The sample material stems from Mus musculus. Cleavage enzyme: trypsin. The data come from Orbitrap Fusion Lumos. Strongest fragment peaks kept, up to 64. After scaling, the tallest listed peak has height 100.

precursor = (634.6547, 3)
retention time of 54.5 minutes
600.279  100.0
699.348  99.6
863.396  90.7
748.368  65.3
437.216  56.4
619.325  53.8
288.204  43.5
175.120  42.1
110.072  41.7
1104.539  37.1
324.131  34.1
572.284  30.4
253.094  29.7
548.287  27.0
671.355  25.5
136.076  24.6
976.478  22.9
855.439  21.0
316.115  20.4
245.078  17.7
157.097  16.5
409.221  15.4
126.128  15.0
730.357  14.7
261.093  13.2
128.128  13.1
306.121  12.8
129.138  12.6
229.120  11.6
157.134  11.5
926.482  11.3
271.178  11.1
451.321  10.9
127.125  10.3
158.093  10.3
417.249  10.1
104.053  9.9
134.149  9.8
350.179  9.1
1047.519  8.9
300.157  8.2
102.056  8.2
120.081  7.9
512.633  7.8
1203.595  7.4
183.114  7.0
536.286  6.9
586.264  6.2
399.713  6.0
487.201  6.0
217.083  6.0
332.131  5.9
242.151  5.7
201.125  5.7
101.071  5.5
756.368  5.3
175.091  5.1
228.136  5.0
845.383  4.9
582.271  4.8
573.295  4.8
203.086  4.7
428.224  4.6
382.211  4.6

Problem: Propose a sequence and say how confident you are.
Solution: HDALYVVGALDEAMELR (99%)

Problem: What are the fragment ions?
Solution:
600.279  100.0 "b5+"
699.348  99.6 "b6+"
863.396  90.7 "y7+"
748.368  65.3 "y6+"
437.216  56.4 "b4+"
619.325  53.8 "y5+"
288.204  43.5 "y2+"
175.120  42.1 "y1+"
110.072  41.7 "H immonium"
1104.539  37.1 "y10+"
324.131  34.1 "b3+"
572.284  30.4 "a5+"
253.094  29.7 "b2+"
548.287  27.0 "y4+"
671.355  25.5 "a6+"
136.076  24.6 "Y immonium"
976.478  22.9 "y8+"
855.439  21.0 "b8+"
316.115  20.4 "internal DEA"
245.078  17.7 "internal DE"
157.097  16.5 "internal VG"
409.221  15.4 "a4+"
126.128  15.0 "none"
730.357  14.7 "y6-H2O+"
261.093  13.2 "internal ME"
128.128  13.1 "none"
306.121  12.8 "b3-H2O+"
129.138  12.6 "none"
229.120  11.6 "internal LD"
157.134  11.5 "none"
926.482  11.3 "b9+"
271.178  11.1 "y2-NH3+"
451.321  10.9 "none"
127.125  10.3 "none"
158.093  10.3 "y1-NH3+"
417.249  10.1 "y3+"
104.053  9.9 "M immonium"
134.149  9.8 "none"
350.179  9.1 "b6++"
1047.519  8.9 "y9+"
300.157  8.2 "internal DAL"
102.056  8.2 "E immonium"
120.081  7.9 "none"
512.633  7.8 "none"
1203.595  7.4 "none"
183.114  7.0 "none"
536.286  6.9 "none"
586.264  6.2 "none"
399.713  6.0 "b7++"
487.201  6.0 "none"
217.083  6.0 "internal DE-CO"
332.131  5.9 "internal EAM"
242.151  5.7 "internal GAL"
201.125  5.7 "internal LD-CO"
101.071  5.5 "none"
756.368  5.3 "none"
175.091  5.1 "internal AM-CO"
228.136  5.0 "internal VGA"
845.383  4.9 "y7-H2O+"
582.271  4.8 "b5-H2O+"
573.295  4.8 "none"
203.086  4.7 "internal AM"
428.224  4.6 "b8++"
382.211  4.6 "none"

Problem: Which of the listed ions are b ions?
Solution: b2, b3, b4, b5, b6, b7, b8 and b9.

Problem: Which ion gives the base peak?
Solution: You are looking at b5+ at m/z 600.279, which corresponds to the first 5 residues (HDALY), charge 1+.

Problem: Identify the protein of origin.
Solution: Disco interacting protein 2 homolog C (Dip2c, E9PWR4), residues 1435 to 1451.